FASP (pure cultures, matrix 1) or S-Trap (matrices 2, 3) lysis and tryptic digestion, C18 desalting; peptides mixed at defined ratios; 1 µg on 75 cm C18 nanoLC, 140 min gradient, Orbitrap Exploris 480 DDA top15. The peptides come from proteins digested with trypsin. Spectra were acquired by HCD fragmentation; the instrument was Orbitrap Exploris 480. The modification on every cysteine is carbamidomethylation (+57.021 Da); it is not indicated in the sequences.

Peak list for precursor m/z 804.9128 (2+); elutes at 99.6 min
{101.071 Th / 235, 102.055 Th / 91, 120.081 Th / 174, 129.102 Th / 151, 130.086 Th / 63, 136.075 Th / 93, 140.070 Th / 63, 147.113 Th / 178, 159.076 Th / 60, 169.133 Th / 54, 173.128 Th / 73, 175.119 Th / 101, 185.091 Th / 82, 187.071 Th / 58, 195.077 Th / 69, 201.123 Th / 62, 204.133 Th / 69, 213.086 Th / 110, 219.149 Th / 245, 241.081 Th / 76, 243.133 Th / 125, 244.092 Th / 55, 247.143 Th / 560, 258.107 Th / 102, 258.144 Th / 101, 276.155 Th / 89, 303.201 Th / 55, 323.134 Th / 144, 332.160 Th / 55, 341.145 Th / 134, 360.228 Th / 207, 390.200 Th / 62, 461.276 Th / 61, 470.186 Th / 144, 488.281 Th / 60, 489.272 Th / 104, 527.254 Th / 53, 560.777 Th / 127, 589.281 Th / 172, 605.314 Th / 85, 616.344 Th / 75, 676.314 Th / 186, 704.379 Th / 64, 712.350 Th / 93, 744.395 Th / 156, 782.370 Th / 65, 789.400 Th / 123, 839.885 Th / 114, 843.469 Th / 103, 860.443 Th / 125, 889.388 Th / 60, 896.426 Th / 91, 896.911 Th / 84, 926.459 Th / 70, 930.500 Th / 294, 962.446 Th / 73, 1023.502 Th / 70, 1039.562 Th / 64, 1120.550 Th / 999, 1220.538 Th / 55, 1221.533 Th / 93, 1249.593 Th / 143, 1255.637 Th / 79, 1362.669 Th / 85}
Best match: VFLEPYALSPDTEK, 80% / VFLEPYAISPDTEK, 15%
The I/L forms fit the peaks equally well.
Fragment matches under the best match: y_1 (147.113), y_2 (276.155), y_5 (589.281), y_6 (676.314), y_7 (789.400), y_8 (860.443), y_9 (1023.502), y_10 (1120.550), y_10^2+ (560.777), y_11 (1249.593), y_12 (1362.669), b_2 (247.143), b_3 (360.228), b_4 (489.272), y_1-18 (129.102), y_1-17 (130.086), y_2-18 (258.144), a_2 (219.149), a_4 (461.276), LS-28 internal (173.128), SP internal (185.091), LS internal (201.123), PD internal (213.086), LE internal (243.133), PYA internal (332.160), FLE internal (390.200), Imm-E (102.055), Imm-F (120.081), Imm-Y (136.075)